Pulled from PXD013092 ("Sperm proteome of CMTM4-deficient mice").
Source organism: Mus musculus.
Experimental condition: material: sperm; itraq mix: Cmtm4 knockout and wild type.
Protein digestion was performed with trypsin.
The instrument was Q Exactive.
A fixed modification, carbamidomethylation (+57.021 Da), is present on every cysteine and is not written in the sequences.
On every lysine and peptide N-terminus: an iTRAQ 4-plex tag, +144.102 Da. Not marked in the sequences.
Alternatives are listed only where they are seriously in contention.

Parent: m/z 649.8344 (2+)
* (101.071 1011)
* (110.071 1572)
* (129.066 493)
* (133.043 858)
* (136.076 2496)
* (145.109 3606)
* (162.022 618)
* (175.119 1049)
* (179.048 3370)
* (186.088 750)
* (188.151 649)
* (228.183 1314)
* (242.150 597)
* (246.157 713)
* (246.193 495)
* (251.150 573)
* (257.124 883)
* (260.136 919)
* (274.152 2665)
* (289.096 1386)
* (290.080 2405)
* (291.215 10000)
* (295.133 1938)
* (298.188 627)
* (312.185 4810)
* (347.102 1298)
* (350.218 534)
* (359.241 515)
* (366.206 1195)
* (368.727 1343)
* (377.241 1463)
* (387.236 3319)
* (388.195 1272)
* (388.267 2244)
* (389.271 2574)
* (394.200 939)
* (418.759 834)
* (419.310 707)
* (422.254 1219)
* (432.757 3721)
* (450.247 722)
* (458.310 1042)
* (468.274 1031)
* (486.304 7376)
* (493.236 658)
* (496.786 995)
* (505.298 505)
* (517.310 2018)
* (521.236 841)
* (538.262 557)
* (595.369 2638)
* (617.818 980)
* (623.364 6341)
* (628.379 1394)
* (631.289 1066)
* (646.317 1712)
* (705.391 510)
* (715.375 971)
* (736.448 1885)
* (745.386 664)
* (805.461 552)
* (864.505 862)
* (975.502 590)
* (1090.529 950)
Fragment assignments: 486.304 is b3 | 623.364 is b4 | 432.757 is b6++ | 145.109 is cleaved tag | 179.048 is y1 | 387.236 is b2 | 274.152 is b1 | 595.369 is a4 | 290.080 is y2-NH3 | 736.448 is b5 | 110.071 is Imm-H | 289.096 is y2-H2O | 368.727 is b5++ | 347.102 is y3-NH3 | 458.310 is a3 | 468.274 is b7++ | 101.071 is Imm-Q | 496.786 is b8++ | 257.124 is int. QAG | 864.505 is b6 | 133.043 is Imm-C(cam) | 450.247 is int. HIQA | 246.157 is a1 | 350.218 is int. IVH | 359.241 is a2
Rank 1: EIVHIQAGQC
Conf.: tentative, 50%
Next best: EIVHLQAGQC [tentative, 50%]
Precursor neutral mass: 1297.654 Da